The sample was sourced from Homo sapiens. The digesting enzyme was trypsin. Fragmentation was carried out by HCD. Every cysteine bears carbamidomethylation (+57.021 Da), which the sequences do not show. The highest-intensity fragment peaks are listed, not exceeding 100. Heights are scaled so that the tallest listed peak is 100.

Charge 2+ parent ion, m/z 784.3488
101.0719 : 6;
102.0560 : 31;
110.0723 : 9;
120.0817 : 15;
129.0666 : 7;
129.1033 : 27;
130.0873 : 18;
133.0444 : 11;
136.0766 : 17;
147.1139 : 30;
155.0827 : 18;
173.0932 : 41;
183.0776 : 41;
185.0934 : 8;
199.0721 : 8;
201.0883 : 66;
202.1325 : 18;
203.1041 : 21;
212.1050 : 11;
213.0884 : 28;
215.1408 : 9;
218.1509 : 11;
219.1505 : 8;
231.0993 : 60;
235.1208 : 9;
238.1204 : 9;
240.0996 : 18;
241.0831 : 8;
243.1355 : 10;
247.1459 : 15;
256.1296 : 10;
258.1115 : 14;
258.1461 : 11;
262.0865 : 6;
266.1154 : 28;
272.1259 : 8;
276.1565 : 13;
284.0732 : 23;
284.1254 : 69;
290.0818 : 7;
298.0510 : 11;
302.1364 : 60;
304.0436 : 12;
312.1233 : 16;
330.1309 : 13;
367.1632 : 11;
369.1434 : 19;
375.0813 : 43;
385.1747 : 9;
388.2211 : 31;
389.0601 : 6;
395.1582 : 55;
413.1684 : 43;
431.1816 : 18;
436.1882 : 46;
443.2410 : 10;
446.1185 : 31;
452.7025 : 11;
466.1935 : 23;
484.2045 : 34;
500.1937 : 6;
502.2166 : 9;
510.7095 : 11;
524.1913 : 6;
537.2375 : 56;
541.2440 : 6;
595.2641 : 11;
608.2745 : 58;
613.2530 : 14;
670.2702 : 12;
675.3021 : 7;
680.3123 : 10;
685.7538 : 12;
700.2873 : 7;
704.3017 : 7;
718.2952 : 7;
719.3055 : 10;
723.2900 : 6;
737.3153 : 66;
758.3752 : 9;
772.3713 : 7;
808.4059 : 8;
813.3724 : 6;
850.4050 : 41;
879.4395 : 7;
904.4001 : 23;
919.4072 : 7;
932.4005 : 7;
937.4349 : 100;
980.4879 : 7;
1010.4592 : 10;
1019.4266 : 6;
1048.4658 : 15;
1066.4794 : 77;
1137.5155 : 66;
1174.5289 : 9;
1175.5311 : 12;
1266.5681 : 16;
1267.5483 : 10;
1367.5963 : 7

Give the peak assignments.
937.4349 y8 | 1066.4794 y9 | 284.1254 b3-H2O | 1137.5155 y10 | 201.0883 b2 | 737.3153 y6 | 231.0993 internal-TE | 302.1364 b3 | 608.2745 y5 | 537.2375 y4 | 436.1882 y3 | 413.1684 b4-H2O | 173.0932 a2 | 183.0776 b2-H2O | 850.4050 y7 | 484.2045 b5-H2O | 102.0560 a1 | 147.1139 y1 | 213.0884 internal-TE-H2O | 129.1033 y1-H2O | 203.1041 internal-TE-CO | 431.1816 b4 | 130.0873 y1-NH3 | 1266.5681 y11 | 312.1233 internal-EAQ[+0.9840]-H2O | 1048.4658 y9-H2O | 613.2530 b6-H2O | 276.1565 y2 | 330.1309 internal-EAQ[+0.9840] | 133.0444 imm C(cam) | 258.1461 y2-H2O | 719.3055 y6-H2O | 243.1355 internal-LE | 502.2166 b5 | 215.1408 internal-LE-CO | 1367.5963 y12 | 700.2873 b7-H2O | 290.0818 internal-CE | 675.3021 y12-H2O 2+ | 718.2952 b7 | 813.3724 b8-H2O | 262.0865 internal-TC

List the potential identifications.
* EATEAQ[+0.9840]SLEATCEK (99%)

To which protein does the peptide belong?
Melanoma inhibitory activity protein 2 (MIA2, Q96PC5), residues 728 to 741 (other genes whose proteins hold it: 1).

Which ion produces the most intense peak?
Ion y8 is the peak at m/z 937.4349: the last 8 residues (SLEATCEK), charge 1+.

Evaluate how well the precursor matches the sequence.
Error +7.1 ppm vs. calculated m/z 784.3432.